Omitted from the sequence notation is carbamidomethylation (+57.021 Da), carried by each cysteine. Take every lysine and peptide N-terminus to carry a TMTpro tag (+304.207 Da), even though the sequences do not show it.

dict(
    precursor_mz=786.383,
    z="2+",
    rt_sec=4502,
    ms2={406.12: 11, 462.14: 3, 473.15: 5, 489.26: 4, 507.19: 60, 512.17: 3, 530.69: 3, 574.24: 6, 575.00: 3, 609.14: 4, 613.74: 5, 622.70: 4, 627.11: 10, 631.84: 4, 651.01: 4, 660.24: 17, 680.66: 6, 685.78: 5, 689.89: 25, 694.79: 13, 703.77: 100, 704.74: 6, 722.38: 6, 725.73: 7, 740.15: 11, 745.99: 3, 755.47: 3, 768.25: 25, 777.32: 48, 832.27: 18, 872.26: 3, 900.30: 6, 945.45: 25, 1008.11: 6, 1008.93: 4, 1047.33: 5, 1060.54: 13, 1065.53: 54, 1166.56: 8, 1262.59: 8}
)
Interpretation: TTPPMLDSDGSF - 0.99
Molecular formula: C62[13C]7H107N13[15N]2O24S
Calculated mass: 1570.7510 Da
Backbone bonds with an ion: 6 of 11
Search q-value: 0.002
Observed mass: 1570.751 Da
Residues the ladder does not order: P3-M5, S8-D9, G10-F12
Fragment annotation:
| m/z | ion |
|---|---|
| 507.19 | b(2) |
| 1065.53 | y(10) |
| 777.32 | parent-18^2+ |
| 945.45 | b(6) |
| 832.27 | b(5) |
| 1060.54 | b(7) |
| 406.12 | b(1) |
| 740.15 | y(7) |
| 627.11 | y(6) |
| 1166.56 | y(11) |
| 1262.59 | b(9) |
| 722.38 | y(7)-18 |
| 1047.33 | y(10)-18 |
| 489.26 | b(2)-18 |
| 609.14 | y(6)-18 |
| 512.17 | y(5) |

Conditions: Sample source (organism): Homo sapiens. Digestion was done with trypsin. Spectra were acquired by CID fragmentation; the instrument was Orbitrap Fusion Lumos. Fragment masses are of low resolution, good to about 0.5 m/z.